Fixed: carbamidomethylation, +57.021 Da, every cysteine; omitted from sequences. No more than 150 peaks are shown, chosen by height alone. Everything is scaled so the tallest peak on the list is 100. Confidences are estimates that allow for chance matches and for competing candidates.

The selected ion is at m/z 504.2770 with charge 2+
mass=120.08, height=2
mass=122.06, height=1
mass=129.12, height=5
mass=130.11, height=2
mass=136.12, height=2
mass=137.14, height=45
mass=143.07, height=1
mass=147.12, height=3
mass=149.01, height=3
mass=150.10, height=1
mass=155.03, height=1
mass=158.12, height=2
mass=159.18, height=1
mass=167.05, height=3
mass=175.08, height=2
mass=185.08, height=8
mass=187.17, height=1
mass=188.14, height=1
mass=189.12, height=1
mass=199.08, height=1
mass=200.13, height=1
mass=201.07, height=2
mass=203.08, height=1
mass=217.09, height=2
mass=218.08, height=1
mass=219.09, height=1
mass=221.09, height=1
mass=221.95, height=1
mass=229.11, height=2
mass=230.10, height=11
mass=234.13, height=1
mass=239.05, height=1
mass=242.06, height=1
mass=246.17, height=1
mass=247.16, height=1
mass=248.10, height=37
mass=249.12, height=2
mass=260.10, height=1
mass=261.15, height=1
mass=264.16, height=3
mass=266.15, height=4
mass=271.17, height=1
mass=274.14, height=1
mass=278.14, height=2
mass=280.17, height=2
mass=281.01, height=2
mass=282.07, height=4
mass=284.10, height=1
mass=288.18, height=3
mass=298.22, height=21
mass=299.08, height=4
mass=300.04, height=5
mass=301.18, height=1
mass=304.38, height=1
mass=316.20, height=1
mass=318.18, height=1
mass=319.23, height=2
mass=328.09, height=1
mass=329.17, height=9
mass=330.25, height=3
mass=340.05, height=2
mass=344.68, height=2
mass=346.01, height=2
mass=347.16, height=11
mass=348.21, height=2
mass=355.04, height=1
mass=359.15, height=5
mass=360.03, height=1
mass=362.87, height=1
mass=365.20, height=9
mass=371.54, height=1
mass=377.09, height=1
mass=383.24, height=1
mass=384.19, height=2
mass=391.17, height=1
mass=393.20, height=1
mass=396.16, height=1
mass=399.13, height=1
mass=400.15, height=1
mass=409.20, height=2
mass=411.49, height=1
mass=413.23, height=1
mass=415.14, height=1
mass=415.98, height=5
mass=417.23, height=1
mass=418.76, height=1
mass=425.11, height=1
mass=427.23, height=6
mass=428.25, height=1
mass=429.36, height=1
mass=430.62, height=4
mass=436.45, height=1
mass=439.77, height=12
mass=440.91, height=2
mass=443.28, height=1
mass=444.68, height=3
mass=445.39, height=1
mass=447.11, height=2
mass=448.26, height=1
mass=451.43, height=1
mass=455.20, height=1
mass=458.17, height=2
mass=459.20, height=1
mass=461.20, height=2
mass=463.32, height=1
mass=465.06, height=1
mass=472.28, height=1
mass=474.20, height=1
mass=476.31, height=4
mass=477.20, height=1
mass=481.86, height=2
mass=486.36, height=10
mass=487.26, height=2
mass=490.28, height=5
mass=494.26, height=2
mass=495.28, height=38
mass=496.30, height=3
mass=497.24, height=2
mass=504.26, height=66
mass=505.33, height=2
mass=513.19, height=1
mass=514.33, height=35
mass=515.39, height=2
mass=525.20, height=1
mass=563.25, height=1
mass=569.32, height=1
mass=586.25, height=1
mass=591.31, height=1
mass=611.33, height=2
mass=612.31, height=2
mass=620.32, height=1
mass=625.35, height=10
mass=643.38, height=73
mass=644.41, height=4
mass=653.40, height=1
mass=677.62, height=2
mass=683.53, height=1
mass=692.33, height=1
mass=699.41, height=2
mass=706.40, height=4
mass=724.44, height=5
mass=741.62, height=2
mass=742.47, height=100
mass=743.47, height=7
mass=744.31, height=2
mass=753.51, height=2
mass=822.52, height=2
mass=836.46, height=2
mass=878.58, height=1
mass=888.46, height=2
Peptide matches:
- EK(+8.01)VESELR(+10.01) | 0.99
Molecular formula: C29[13C]12H72N6[15N]6O16 | Error: -1.9 ppm | Intensity explained: 53% | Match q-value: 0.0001 | Protein: 14-3-3 protein theta (YWHAQ, P27348) | Protein positions: 84-91 | Precursor neutral mass: 1006.539 Da
Identified fragments: 185.08 (y1); 298.22 (y2); 427.23 (y3); 514.33 (y4); 643.38 (y5); 742.47 (y6); 439.77 (y7(2+)); 266.15 (b2); 365.20 (b3); 167.05 (y1-H2O); 280.17 (y2-H2O); 625.35 (y5-H2O); 724.44 (y6-H2O); 347.16 (b3-H2O); 476.31 (b4-H2O); 248.10 (b2-H2O or b4(2+)); 495.28 (p-H2O(2+)); 428.25 (y3 13C); 515.39 (y4 13C); 644.41 (y5 13C); 743.47 (y6 13C)

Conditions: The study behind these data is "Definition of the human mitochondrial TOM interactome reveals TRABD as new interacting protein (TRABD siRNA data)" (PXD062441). Organism(s): Homo sapiens. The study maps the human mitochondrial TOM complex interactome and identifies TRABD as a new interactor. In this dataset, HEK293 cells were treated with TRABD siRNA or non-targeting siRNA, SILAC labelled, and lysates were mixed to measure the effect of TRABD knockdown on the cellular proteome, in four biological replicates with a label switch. Sample conditions: strain: HEK293 Flp-In T-REx; material: whole cell lysate; medium: SILAC DMEM high glucose with 10% dialyzed FBS; time: 72 h after siRNA transfection; silac mix: TRABD siRNA versus non-targeting siRNA. Digestion protease: trypsin. Fragment spectra were generated by HCD and measured on Orbitrap Ascend. Fragment m/z values are accurate only to about 0.5.